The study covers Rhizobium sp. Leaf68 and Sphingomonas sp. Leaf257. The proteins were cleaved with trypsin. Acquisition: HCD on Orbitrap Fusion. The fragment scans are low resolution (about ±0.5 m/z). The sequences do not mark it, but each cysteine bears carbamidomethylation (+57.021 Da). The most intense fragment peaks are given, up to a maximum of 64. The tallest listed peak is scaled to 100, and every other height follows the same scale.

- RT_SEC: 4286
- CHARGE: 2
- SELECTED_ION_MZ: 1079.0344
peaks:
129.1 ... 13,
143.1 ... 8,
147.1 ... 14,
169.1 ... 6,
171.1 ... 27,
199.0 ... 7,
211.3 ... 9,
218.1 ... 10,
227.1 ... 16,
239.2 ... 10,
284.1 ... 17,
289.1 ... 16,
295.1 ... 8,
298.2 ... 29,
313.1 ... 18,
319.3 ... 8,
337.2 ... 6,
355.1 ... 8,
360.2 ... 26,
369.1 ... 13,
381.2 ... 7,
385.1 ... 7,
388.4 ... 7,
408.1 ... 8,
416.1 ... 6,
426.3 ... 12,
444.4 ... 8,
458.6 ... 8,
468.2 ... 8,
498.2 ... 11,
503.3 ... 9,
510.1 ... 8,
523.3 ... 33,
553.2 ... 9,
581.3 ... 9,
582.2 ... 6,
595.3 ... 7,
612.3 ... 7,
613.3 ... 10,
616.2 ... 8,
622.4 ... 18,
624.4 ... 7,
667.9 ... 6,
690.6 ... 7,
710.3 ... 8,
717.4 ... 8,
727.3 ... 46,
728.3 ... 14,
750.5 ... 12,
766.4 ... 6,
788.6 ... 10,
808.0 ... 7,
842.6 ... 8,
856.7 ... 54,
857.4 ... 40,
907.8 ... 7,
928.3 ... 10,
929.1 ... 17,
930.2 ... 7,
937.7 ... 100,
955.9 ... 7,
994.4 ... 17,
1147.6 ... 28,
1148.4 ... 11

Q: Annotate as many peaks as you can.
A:
147.1: y1 +K
218.1: y2 +A
289.1: y3 +A
360.2: y4 +A
523.3: y5 +Y
622.4: y6 +V
750.5: y7 +Q
1147.6: y10 +PNW
937.7: y17^2+
171.1: b2 +VA
284.1: b3 +I
381.2: b4 +P
581.3: b6 +EA
129.1: y1-H2O
143.1: a2
624.4: a7
1148.4: y10 iso1

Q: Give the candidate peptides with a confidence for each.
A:
- VAIPEAAENDPNWQVYAAAK | 99%

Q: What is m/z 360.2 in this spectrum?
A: m/z 360.2 = y4; the last 4 residues (AAAK), charge 1+.

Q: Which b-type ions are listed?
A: b2, b3, b4 and b6.

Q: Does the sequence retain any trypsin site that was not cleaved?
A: None.

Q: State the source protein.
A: Agmatine deiminase family protein (N4G62_13685, A0ABU5LTP6, Sphingomonas sanguinis), residues 213 to 232.